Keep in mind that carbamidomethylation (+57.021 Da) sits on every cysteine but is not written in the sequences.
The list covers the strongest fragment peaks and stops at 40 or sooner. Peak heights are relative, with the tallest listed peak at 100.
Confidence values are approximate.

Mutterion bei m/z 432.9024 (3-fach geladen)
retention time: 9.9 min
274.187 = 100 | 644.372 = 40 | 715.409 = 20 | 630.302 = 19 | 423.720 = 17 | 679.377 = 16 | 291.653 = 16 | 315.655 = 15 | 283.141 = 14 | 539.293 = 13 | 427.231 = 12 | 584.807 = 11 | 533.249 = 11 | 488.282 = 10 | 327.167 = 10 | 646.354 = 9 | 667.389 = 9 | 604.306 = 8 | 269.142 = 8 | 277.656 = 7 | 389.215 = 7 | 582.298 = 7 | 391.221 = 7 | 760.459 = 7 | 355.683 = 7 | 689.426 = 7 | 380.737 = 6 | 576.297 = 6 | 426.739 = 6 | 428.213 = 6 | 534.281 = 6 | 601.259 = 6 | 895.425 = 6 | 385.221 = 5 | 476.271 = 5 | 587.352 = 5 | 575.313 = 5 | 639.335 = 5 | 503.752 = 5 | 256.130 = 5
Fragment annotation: 274.187 -> y2+, 644.372 -> y6+, 715.409 -> y7+, 291.653 -> b5++, 283.141 -> b5-NH3++, 427.231 -> precursor-NH3+++, 584.807 -> y11++, 488.282 -> y4+, 327.167 -> b6++, 389.215 -> y3+, 582.298 -> b5+, 355.683 -> b7++, 576.297 -> y11-NH3++, 426.739 -> y8++, 428.213 -> b4-NH3+, 534.281 -> y10++, 587.352 -> y5+, 503.752 -> b10-NH3++
Candidate sequences:
* KTTNHAGVVDVR: 0.90
Matched intensity: 60%
Measured neutral mass: 1295.685 Da

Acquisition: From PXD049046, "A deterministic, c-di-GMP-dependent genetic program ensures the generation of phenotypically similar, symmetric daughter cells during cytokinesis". Source organism: Myxococcus xanthus. Sample details: material: cells; treatment: biotin 100 µM and cephalexin 35 µg/ml; time: 4 h; medium: 1% CTT liquid medium; extract: streptavidin enrichment of biotinylated proteins, on-bead tryptic digest. The digesting enzyme was trypsin. Which instrument and fragmentation? Orbitrap Exploris 480 and HCD.